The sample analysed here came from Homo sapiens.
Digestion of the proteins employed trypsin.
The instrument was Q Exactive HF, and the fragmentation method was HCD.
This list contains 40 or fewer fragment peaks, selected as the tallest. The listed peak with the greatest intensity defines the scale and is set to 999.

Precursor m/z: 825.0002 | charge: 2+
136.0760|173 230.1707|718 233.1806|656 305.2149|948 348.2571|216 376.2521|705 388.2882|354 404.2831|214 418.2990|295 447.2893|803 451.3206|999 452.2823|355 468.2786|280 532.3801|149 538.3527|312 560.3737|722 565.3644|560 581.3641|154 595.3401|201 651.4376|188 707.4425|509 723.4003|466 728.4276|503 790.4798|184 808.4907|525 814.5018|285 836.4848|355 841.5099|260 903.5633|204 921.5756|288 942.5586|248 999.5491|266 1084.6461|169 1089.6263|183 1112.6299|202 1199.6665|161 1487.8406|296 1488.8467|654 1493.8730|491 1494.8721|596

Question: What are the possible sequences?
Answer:
1) (+304.21)-AALFTLYNK(+304.21), firm, 99%

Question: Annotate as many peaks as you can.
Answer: {"451.32": "y1", "565.36": "y2", "728.43": "y3", "841.51": "y4", "942.56": "y5", "1089.63": "y6", "376.25": "b1", "447.29": "b2", "560.37": "b3", "707.44": "b4", "808.49": "b5", "921.58": "b6", "1084.65": "b7", "790.48": "b5-H2O", "903.56": "b6-H2O", "348.26": "a1", "532.38": "a3", "136.08": "imm. Y", "305.21": "whole tag"}